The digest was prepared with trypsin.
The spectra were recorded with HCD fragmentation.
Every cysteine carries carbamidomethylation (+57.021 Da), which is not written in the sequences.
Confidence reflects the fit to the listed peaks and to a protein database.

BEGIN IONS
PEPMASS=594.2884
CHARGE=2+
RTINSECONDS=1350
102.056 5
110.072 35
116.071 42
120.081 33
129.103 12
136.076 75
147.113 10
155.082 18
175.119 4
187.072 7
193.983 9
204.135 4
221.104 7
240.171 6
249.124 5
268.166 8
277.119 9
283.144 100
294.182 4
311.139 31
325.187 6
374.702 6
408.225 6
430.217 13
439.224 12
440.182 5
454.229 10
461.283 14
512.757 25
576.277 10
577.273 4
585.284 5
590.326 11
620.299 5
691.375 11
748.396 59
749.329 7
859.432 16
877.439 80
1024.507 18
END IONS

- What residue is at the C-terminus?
  K = lysine.

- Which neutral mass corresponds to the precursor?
  Using (m/z − 1.00728) × 2, the mass is 1186.562 Da.

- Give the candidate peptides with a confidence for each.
  YFQ[Deamidated]GTEGTRK
Reliability: near certain

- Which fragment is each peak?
  y1 +K at 147.11, y4 +GTR at 461.28, y5 +E at 590.33, y6 +T at 691.38, y7 +G at 748.40, y7++ at 374.70, y8 +Q[Deamidated] at 877.44, y8++ at 439.22, y9 +F at 1024.51, y9++ at 512.76, b2 +YF at 311.14, b3 +Q[Deamidated] at 440.18, y1-H2O at 129.10, y8-H2O at 859.43, y8-H2O++ at 430.22, a2 at 283.14, prec-H2O++ at 585.28, int. Q[Deamidated]G at 187.07, int. FQ[Deamidated]-CO at 249.12, int. FQ[Deamidated] at 277.12, immonium E at 102.06, immonium F at 120.08, immonium Y at 136.08

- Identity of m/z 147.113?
  m/z 147.113 is y1: the last residue (K), charge 1+.

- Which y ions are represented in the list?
  y1, y4, y5, y6, y7, y8 and y9.